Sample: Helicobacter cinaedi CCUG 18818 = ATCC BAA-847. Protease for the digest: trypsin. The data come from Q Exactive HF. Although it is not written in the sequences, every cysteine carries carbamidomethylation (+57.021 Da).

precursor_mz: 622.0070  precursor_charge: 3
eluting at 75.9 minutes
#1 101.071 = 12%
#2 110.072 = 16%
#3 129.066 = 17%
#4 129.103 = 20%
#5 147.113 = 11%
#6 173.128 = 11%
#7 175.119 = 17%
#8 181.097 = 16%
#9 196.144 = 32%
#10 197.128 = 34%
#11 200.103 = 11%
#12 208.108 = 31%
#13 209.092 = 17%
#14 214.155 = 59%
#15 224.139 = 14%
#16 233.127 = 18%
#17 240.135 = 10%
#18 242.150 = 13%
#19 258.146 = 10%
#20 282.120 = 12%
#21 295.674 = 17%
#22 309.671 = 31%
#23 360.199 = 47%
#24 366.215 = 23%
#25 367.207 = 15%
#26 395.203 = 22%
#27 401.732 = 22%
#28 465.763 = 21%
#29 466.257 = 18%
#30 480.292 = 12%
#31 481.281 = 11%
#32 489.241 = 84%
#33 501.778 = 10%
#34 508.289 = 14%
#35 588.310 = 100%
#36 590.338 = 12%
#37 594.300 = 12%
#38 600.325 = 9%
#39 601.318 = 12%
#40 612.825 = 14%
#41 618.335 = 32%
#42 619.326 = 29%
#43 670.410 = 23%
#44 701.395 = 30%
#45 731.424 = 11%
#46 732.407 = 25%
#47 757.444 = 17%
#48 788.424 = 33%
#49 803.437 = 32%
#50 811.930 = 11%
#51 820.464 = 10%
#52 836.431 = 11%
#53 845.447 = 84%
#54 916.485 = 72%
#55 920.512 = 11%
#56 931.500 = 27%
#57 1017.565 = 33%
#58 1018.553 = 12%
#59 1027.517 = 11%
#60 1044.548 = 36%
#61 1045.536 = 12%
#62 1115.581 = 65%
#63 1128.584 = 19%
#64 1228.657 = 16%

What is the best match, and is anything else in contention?
1) QILGSHIAQAGSLVEANR: firm, 99%

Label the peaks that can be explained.
m/z 101.071: a_1
m/z 110.072: immonium H
m/z 129.066: internal-AG
m/z 175.119: y_1
m/z 200.103: internal-AQ
m/z 214.155: a_2
m/z 224.139: b_2-H2O
m/z 240.135: internal-LGS-H2O
m/z 242.150: b_2
m/z 258.146: internal-LGS
m/z 282.120: internal-GSH
m/z 309.671: b_6-H2O 2+
m/z 360.199: y_3
m/z 366.215: b_7-H2O 2+
m/z 395.203: internal-LGSH
m/z 401.732: b_8-H2O 2+
m/z 465.763: b_9-H2O 2+
m/z 466.257: b_9-NH3 2+
m/z 481.281: b_5-H2O
m/z 489.241: y_4
m/z 501.778: b_10-NH3 2+
m/z 588.310: y_5
m/z 618.335: b_6-H2O
m/z 619.326: b_6-NH3
m/z 701.395: y_6
m/z 731.424: b_7-H2O
m/z 732.407: b_7-NH3
m/z 788.424: y_7
m/z 803.437: b_8-NH3
m/z 811.930: y_16 2+
m/z 820.464: b_8
m/z 845.447: y_8
m/z 916.485: y_9
m/z 931.500: b_9-NH3
m/z 1027.517: y_10-NH3
m/z 1044.548: y_10
m/z 1115.581: y_11
m/z 1228.657: y_12
Further peaks fit a co-eluting peptide: QPPYSPLAIEK, 2+, precursor 621.84. Ions: y_1 147.113, y_6 670.410, y_7 757.444, y_8 920.512, y_9 1017.565